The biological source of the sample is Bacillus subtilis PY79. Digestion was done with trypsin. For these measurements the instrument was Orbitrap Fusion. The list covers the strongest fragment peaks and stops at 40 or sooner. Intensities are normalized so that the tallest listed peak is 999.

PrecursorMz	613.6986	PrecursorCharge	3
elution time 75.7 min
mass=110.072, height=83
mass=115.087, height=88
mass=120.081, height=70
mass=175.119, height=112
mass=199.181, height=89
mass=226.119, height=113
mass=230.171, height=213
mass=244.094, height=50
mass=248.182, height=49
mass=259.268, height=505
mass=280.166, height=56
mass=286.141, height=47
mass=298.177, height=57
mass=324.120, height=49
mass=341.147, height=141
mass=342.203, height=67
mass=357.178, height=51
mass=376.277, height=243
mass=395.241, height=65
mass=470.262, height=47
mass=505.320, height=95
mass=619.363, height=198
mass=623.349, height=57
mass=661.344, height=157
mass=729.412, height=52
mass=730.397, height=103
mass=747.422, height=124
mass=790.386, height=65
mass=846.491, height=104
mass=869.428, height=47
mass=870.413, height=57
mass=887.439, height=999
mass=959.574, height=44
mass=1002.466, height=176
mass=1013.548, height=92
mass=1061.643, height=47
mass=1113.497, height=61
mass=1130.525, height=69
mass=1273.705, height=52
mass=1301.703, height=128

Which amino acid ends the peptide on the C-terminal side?
Lysine, symbol K.

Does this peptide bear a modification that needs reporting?
Yes, the peptide is modified: a TMT 6/10/11-plex tag on K15.

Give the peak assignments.
199.181 a2
226.119 int. GAP
230.171 tag ion
280.166 int. PSI-H2O
286.141 int. DLG
298.177 int. PSI
342.203 b3
357.178 int. DLGA
376.277 y1
505.320 y2
619.363 y3
729.412 y4-H2O
730.397 y4-NH3
747.422 y4
846.491 y5
959.574 y6

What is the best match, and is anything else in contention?
#1 LLDLGAPSIIVQNEK[+229.1629] (confidence 0.99)

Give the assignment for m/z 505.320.
Identity of m/z 505.320: y2 - the last 2 residues (EK), charge 1+.

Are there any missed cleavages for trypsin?
Zero missed sites.

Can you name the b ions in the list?
b3.